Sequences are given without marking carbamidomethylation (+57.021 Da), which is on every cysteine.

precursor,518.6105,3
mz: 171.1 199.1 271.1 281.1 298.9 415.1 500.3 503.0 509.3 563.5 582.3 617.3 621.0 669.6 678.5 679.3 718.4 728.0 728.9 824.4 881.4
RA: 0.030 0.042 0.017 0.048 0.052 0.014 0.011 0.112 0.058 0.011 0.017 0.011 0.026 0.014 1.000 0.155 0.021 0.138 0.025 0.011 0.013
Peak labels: 171.1 a_2 | 199.1 b_2 | 582.3 y_6 | 621.0 y_12²⁺ | 678.5 y_13²⁺ | 728.0 y_14²⁺ | 824.4 y_8
Best hit: VVDDSTIEIGGHAIK
Match confidence: 0.99
Modified residues: none
Formula: C67H112N18O24
Cleavages seen: 5 of 14
Protein's organism: Ceratopteris richardii
Precursor neutral mass: 1552.810 Da
Order not shown by the fragments: D4-I7, E8-I9, G10-K15

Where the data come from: The sample analysed here came from Ceratopteris richardii. Recorded for this sample: run type: fraction series; material: frond extract; extract: native extract, size exclusion chromatography. The peptides result from digestion with trypsin. The instrument in this experiment was Orbitrap Fusion. MS2 resolution: low (0.5 m/z tolerance).